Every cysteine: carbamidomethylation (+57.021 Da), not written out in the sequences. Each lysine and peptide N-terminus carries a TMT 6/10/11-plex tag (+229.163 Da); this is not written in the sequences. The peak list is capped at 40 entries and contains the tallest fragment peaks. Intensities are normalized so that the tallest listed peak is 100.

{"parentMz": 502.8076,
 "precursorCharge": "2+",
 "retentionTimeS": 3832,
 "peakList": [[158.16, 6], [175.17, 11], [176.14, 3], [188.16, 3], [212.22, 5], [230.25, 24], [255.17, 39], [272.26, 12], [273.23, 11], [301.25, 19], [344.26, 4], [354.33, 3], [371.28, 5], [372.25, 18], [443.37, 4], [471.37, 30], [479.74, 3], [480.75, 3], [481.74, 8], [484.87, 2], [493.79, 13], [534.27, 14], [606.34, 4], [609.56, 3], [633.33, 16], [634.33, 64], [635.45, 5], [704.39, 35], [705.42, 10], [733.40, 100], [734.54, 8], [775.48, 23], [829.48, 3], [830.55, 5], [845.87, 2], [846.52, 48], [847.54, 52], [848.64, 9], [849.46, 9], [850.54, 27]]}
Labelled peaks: y1 175.17; y2 272.26; y3 371.28; y4 534.27; y5 633.33; y6 704.39; b1 301.25; b2 372.25; b3 471.37; b4 634.33; b5 733.40; b6 830.55; y1-NH3 158.16; y2-NH3 255.17; a2 344.26; a3 443.37; a4 606.34; precursor-H2O++ 493.79; b4 isotope 635.45; y6 isotope 705.42; b5 isotope 734.54
Call: AAVYVPR
Confidence: near certain
Not ruled out: none
Modified residues: only the fixed ones
Formula: C44[13C]4H78N11[15N]O11
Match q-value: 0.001
Protein match: Uncharacterized protein (PAPYR_4028, A0ABQ8UL78)
Location: 203-209
Organism: Paratrimastix pyriformis
Residues the ladder does not order: none

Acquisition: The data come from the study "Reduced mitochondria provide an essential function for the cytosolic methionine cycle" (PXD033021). organism=Paratrimastix pyriformis. Recorded for this sample: material: cells; tmt channels: differential centrifugation subcellular fractions (LOPIT). Cleavage enzyme: trypsin. Instrument: Orbitrap Fusion, CID. The fragment scans are low resolution (about ±0.5 m/z).